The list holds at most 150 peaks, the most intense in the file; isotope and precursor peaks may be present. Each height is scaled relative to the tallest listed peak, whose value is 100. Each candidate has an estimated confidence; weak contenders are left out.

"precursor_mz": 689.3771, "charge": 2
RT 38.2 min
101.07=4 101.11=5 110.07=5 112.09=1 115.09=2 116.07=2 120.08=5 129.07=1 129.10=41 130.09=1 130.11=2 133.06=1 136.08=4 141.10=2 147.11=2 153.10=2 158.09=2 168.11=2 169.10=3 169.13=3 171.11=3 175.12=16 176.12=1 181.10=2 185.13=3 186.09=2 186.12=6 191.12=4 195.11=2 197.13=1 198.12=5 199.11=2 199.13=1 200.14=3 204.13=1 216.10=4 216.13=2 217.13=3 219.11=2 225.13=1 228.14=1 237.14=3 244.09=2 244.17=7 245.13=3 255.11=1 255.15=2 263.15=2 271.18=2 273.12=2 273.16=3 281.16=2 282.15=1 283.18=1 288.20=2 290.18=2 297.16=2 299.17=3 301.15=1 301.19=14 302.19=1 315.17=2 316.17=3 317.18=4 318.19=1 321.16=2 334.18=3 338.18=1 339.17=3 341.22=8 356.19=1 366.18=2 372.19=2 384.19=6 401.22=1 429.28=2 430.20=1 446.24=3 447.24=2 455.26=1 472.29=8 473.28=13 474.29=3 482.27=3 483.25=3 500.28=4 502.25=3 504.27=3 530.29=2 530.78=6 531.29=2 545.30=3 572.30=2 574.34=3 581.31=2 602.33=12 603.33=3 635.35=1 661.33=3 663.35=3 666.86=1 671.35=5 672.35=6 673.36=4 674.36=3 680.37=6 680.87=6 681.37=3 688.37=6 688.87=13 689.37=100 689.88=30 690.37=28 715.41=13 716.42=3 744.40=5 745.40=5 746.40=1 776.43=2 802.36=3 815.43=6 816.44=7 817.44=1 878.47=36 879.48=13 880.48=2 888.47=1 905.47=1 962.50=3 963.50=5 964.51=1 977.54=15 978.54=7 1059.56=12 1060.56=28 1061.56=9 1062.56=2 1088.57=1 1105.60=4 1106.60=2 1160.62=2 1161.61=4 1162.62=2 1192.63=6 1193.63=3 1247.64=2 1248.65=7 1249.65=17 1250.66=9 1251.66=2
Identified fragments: 175.12 y1 +R; 288.20 y2 +L; 473.28 y4 +GQ; 602.33 y5 +E; 715.41 y6 +I; 878.47 y7 +Y; 977.54 y8 +V; 1105.60 y9 +Q; 1192.63 y10 +S; 1249.65 y11 +G; 186.12 b2 +KG; 273.16 b3 +S; 401.22 b4 +Q; 500.28 b5 +V; 663.35 b6 +Y; 776.43 b7 +I; 905.47 b8 +E; 962.50 b9 +G; 158.09 y1-NH3; 271.18 y2-NH3; 1088.57 y9-NH3; 168.11 b2-H2O; 169.10 b2-NH3; 255.15 b3-H2O; 384.19 b4-NH3; 482.27 b5-H2O; 483.25 b5-NH3; 101.11 a1; 472.29 a5; 635.35 a6; 680.37 prec-H2O^2; 689.37 prec^2; 255.11 int GSQ-H2O; 273.12 int GSQ; 297.16 int SQV-H2O; 299.17 int GQL; 315.17 int SQV; 372.19 int GSQV; 101.07 immonium Q; 112.09 immonium R-NH3; 136.08 immonium Y; 176.12 y1 13C; 474.29 y4 13C; 603.33 y5 13C; 680.87 prec-H2O^2 13C; 681.37 prec-H2O^2 13C2; 689.88 prec^2 13C; 716.42 y6 13C; 879.48 y7 13C; 880.48 y7 13C2; 978.54 y8 13C; 1106.60 y9 13C; 1193.63 y10 13C; 1250.66 y11 13C; 1251.66 y11 13C2
First choice: KGSQVYIEGQLR - 99%
Modified residues: none
Chemical formula: C60H100N18O19
Calculated mass: 1376.7412 Da
Intensity explained: 51%
Bonds covered: 11 of 11
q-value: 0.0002

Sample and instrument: Digestion: trypsin. Note that the data were acquired on Q Exactive HF with HCD fragmentation.